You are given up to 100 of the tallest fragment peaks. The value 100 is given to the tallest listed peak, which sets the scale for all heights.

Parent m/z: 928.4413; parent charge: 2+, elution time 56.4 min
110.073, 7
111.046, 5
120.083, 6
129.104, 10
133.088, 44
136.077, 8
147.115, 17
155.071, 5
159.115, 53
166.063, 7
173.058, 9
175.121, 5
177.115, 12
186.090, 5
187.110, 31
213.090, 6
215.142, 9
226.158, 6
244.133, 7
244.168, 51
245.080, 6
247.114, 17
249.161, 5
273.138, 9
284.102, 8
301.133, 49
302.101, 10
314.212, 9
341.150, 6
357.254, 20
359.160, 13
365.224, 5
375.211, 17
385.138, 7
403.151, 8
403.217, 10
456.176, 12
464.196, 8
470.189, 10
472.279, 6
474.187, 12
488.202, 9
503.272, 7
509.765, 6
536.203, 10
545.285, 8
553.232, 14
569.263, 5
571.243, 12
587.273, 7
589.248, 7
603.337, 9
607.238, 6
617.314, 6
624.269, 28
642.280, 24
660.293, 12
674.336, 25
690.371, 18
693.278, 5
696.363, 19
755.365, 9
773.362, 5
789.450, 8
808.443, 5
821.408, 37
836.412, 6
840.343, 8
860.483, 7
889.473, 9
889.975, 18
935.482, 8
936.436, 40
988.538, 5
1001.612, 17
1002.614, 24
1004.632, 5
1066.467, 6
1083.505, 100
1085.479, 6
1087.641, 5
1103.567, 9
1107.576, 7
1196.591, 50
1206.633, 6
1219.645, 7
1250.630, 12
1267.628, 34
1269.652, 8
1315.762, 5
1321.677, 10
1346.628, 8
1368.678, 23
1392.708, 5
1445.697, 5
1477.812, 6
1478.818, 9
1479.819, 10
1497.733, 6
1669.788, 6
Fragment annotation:
* 147.115 = y1 +K
* 244.168 = y2 +P
* 375.211 = y3 +M
* 503.272 = y4 +Q
* 617.314 = y5 +N
* 674.336 = y6 +G
* 821.408 = y7 +F
* 936.436 = y8 +D
* 1083.505 = y9 +F
* 1196.591 = y10 +I
* 1267.628 = y11 +A
* 1368.678 = y12 +T
* 1497.733 = y13 +E
* 187.110 = b2 +SV
* 244.133 = b3 +G
* 359.160 = b4 +D
* 488.202 = b5 +E
* 589.248 = b6 +T
* 660.293 = b7 +A
* 129.104 = y1-H2O
* 226.158 = y2-H2O
* 341.150 = b4-H2O
* 470.189 = b5-H2O
* 571.243 = b6-H2O
* 642.280 = b7-H2O
* 755.365 = b8-H2O
* 159.115 = a2
* 173.058 = int GD
* 245.080 = int DE
* 302.101 = int GDE
* 403.151 = int GDET
* 120.083 = immonium F
Peptide: SVGDETAIFDFGNQMPK
Reliability: confident
Modified residues: none
Molecular formula: C81H122N20O28S
Monoisotopic mass: 1854.8458 Da
Mass error: +12.0 ppm
Protein: UPF0297 protein KII88_07000 (KII88_07000, A0AB35G033)
Position in protein: 2-18
Order not fixed by the main ion series: S1-V2

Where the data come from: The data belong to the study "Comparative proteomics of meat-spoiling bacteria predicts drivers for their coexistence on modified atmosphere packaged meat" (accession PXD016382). The sample: material: bacterial cells; medium: meat simulation medium; time: exponential growth phase. The digestion used trypsin. Note that the data were acquired on Q Exactive HF-X with HCD fragmentation.